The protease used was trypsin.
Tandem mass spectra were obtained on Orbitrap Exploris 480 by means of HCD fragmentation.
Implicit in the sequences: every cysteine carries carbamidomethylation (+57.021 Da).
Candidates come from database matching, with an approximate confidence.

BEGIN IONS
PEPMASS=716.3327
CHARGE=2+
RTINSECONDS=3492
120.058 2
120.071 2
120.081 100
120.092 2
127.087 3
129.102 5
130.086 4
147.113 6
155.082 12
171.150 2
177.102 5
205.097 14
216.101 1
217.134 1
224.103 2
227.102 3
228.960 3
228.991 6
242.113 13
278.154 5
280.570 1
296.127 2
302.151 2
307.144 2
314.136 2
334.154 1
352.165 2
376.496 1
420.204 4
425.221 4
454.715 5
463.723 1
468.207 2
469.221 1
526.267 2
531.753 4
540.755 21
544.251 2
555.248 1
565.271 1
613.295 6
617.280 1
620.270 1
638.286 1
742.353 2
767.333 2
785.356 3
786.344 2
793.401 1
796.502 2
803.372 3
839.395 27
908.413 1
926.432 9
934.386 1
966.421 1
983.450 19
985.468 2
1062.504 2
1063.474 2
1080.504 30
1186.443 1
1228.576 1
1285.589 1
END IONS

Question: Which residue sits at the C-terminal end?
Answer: Residue: lysine (K).

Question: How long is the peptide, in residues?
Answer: 13 amino acid residues.

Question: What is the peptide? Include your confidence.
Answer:
1. FGFPGSPESTFMK: confident, 99%

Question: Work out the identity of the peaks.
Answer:
  120.081 imm. F
  127.087 int. PG-CO
  129.102 y1-H2O
  130.086 y1-NH3
  147.113 y1
  155.082 int. PG
  177.102 a2
  205.097 b2
  224.103 int. PGS-H2O
  227.102 int. PE
  242.113 int. PGS
  278.154 y2
  296.127 int. SPE-H2O
  302.151 int. GFP
  314.136 int. SPE
  334.154 b3-H2O
  352.165 b3
  420.204 y7²⁺
  425.221 y3
  454.715 y8-H2O²⁺
  463.723 y8²⁺
  468.207 int. PGSPE
  526.267 y4
  531.753 y10-H2O²⁺
  540.755 y10²⁺
  613.295 y5
  742.353 y6
  839.395 y7
  908.413 y8-H2O
  926.432 y8
  966.421 y9-NH3
  983.450 y9
  1062.504 y10-H2O
  1063.474 y10-NH3
  1080.504 y10